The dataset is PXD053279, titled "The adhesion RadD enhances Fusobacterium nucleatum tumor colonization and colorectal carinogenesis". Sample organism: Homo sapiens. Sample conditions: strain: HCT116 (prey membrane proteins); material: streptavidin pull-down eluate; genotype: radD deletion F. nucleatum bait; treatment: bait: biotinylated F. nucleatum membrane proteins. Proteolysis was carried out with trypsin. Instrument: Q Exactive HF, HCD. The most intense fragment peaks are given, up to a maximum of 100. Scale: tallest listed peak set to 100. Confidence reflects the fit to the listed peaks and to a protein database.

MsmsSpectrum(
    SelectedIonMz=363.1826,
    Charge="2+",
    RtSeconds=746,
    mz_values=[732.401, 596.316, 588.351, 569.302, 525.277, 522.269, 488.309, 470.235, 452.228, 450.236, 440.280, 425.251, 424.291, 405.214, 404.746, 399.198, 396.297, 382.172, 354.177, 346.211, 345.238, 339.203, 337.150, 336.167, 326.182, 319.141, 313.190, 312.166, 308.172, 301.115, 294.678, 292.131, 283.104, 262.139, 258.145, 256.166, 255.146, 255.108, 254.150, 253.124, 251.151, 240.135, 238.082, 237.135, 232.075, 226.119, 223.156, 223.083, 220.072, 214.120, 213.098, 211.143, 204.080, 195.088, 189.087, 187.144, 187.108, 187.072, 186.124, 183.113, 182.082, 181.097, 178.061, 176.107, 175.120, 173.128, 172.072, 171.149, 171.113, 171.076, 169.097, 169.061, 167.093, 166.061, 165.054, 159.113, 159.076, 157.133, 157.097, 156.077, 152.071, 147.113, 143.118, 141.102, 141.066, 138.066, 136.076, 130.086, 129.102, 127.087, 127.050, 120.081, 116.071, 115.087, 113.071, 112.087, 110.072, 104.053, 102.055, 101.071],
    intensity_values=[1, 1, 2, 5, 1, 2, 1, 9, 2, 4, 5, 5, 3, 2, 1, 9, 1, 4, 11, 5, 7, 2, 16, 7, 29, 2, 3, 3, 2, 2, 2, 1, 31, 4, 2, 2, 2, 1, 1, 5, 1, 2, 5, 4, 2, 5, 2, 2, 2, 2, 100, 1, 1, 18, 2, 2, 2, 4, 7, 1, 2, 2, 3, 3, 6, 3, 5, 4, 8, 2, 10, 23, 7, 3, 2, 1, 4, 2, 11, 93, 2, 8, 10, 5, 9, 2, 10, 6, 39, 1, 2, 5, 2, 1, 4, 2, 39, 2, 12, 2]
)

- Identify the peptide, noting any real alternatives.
  EGNVLGH
Estimated confidence: near certain

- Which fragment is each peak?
  156.077  y(1)
213.098  y(2)
326.182  y(3)
425.251  y(4)
596.316  y(6)
187.072  b(2)
301.115  b(3)
138.066  y(1)-H2O
195.088  y(2)-H2O
308.172  y(3)-H2O
522.269  y(5)-NH3
169.061  b(2)-H2O
283.104  b(3)-H2O
382.172  b(4)-H2O
102.055  a(1)
159.076  a(2)
354.177  p-H2O²⁺
143.118  int LG-CO
171.113  int LG
172.072  int GN
186.124  int NV-CO
214.120  int NV
110.072  imm H

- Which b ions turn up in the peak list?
  b2 and b3.

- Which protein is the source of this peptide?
  Sideroflexin-4 (SFXN4, Q6P4A7), residues 231 to 237.

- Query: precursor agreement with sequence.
  Compared with the calculated m/z (363.1825), the error amounts to +0.3 ppm.